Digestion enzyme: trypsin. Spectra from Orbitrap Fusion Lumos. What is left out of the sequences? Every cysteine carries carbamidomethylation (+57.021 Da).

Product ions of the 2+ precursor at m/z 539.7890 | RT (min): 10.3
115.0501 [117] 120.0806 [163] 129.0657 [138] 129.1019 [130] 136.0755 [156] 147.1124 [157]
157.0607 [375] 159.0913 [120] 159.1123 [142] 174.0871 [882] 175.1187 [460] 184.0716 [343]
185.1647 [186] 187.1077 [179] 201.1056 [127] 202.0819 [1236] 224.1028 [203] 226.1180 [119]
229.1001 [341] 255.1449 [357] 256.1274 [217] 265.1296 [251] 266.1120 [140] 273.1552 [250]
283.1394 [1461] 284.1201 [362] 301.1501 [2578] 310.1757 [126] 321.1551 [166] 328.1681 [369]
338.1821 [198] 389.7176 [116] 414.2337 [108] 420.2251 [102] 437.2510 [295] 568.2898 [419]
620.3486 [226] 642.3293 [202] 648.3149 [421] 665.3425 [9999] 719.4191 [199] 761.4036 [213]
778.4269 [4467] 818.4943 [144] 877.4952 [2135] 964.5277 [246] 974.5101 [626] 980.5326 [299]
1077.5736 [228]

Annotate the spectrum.
175.1187 (y1 +R), 338.1821 (y2 +Y), 437.2510 (y3 +V), 568.2898 (y4 +M), 665.3425 (y5 +P), 778.4269 (y6 +L), 389.7176 (y6^2), 877.4952 (y7 +V), 964.5277 (y8 +S), 202.0819 (b2 +NS), 301.1501 (b3 +V), 414.2337 (b4 +L), 642.3293 (b6 +PM), 321.1551 (y2-17), 420.2251 (y3-17), 648.3149 (y5-17), 761.4036 (y6-17), 184.0716 (b2-18), 283.1394 (b3-18), 284.1201 (b3-17), 174.0871 (a2), 273.1552 (a3), 159.1123 (internal-SV-28), 187.1077 (internal-SV), 201.1056 (internal-PM-28), 229.1001 (internal-PM), 328.1681 (internal-PMV), 136.0755 (imm Y)

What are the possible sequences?
NSVLPMVYR
Certainty: 99%

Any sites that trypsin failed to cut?
Zero missed sites.